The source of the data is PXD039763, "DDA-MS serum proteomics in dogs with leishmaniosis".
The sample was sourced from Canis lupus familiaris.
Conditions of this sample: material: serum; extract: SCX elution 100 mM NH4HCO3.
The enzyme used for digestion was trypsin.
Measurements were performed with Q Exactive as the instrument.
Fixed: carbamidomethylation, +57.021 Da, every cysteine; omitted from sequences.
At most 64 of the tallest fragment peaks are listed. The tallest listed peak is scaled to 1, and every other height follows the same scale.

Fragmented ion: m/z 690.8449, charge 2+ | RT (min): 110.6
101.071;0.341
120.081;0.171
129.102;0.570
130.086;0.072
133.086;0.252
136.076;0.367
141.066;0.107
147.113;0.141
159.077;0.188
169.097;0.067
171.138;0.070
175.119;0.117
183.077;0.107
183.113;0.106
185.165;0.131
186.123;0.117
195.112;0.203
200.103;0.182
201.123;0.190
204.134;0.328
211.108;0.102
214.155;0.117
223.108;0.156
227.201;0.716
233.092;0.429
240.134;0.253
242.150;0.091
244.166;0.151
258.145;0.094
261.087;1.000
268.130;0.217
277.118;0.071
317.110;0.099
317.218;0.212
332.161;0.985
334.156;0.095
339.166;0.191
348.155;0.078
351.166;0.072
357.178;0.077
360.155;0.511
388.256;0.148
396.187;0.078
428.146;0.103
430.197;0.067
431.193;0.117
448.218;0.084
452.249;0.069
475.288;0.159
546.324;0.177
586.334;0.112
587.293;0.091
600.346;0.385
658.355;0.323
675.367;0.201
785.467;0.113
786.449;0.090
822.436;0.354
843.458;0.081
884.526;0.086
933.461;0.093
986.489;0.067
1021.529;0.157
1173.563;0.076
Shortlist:
#1 D(-18.01)YVAQFEASALGK (very likely)
Modified residues: dehydration on D1
Mass error: +2.3 ppm
Intensity explained: 58%
Bond coverage: 11 of 12
Neutral mass: 1379.675 Da
Order not shown by the fragments: D1-Y2
Fragment ions: [(261.087, "b2"), (332.161, "a3"), (129.102, "y1-H2O"), (360.155, "b3"), (233.092, "a2"), (136.076, "Y immonium"), (822.436, "y8"), (101.071, "Q immonium"), (204.134, "y2"), (317.218, "y3"), (675.367, "y7"), (159.077, "internal-AS"), (200.103, "internal-AQ"), (546.324, "y6"), (120.081, "F immonium"), (475.288, "y5"), (1021.529, "y10"), (388.256, "y4"), (147.113, "y1"), (431.193, "b4"), (186.123, "y2-H2O"), (141.066, "internal-AS-H2O"), (933.461, "y9-NH3"), (242.150, "internal-ALG"), (348.155, "internal-FEA"), (130.086, "y1-NH3"), (277.118, "internal-FE")]